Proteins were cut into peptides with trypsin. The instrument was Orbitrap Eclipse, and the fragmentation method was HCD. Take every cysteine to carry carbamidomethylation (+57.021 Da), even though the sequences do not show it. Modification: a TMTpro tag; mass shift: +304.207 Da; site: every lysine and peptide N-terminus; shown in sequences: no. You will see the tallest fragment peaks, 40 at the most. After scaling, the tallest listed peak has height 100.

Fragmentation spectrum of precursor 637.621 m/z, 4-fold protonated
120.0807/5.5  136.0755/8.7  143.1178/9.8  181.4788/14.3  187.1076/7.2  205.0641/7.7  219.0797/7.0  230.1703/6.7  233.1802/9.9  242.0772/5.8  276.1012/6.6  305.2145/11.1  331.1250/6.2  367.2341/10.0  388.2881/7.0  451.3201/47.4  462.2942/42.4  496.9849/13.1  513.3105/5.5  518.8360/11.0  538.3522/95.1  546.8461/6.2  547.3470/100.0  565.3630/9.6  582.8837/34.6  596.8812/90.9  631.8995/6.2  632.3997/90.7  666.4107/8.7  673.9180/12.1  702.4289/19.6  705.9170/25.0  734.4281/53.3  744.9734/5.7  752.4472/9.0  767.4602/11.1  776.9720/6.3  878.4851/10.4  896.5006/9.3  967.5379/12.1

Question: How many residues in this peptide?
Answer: Peptide length = 17 residues.

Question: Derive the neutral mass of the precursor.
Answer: 2546.455 Da; that is (m/z − 1.00728) times 4.

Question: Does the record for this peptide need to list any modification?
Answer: The answer is yes: oxidation on M8.

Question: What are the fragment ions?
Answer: 451.32 [y1 +K], 538.35 [y2 +S], 752.45 [y4 +DV], 896.50 [y6 +GS], 967.54 [y7 +A], 462.29 [b3²⁺ +KAD], 518.84 [b4²⁺ +I], 547.35 [b5²⁺ +G], 596.88 [b6²⁺ +V], 632.40 [b7²⁺ +A], 705.92 [b8²⁺ +M[+15.9949]], 734.43 [b9²⁺ +G], 878.49 [y6-H2O], 187.11 [internal-VS], 205.06 [internal-M[+15.9949]G], 219.08 [internal-AM[+15.9949]], 276.10 [internal-AM[+15.9949]G], 331.13 [internal-AGSD], 305.21 [tag ion]

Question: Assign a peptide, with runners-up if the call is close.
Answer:
1) KADIGVAM[+15.9949]GIAGSDVSK	0.99

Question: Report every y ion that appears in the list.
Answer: y1, y2, y4, y6 and y7.

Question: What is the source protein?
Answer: Sodium/potassium-transporting ATPase subunit alpha-1 (ATP1A1, P05023, Homo sapiens), residues 727 to 743 (shared; other genes: 2).

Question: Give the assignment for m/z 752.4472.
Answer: At m/z 752.4472 the ion is y4, which denotes the last 4 residues (DVSK), charge 1+.

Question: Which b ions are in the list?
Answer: b3, b4, b5, b6, b7, b8 and b9.